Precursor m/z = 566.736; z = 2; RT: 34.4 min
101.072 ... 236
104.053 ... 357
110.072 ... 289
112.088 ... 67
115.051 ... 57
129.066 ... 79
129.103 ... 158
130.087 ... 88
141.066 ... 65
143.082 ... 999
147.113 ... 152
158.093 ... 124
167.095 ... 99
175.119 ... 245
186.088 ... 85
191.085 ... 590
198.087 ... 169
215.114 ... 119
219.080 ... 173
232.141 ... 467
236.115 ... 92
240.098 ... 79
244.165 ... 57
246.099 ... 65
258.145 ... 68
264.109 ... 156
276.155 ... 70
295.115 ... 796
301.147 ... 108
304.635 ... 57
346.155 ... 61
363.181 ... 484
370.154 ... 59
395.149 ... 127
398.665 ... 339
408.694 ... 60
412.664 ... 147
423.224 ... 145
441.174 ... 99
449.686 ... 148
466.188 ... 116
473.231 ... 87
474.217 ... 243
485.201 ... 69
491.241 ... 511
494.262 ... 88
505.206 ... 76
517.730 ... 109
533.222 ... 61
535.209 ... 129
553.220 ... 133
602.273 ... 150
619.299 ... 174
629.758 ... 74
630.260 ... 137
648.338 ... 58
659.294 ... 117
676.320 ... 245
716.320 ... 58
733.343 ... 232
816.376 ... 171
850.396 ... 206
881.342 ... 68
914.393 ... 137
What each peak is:
| m/z | ion |
|---|---|
| 147.113 | y1 +K |
| 276.155 | y2 +E |
| 423.224 | y3 +F |
| 494.262 | y4 +A |
| 914.393 | y8 |
| 219.080 | b2 +SM |
| 129.103 | y1-H2O |
| 130.087 | y1-NH3 |
| 258.145 | y2-H2O |
| 648.338 | y6-CH4SO |
| 850.396 | y8-CH4SO |
| 191.085 | a2 |
| 104.053 | imm M |
Possible identities:
- SMSDM(+15.99)AAFEK (good, 85%)
Formula: C46H73N11O18S2
Theoretical neutral mass: 1131.4576 Da
Explained intensity: 20%
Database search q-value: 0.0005
Precursor neutral mass: 1131.457 Da
Peptide ends: one end was not made by the enzyme

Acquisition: The protease used was trypsin. The peptide ions were fragmented by HCD; the mass spectrometer was Q Exactive HF.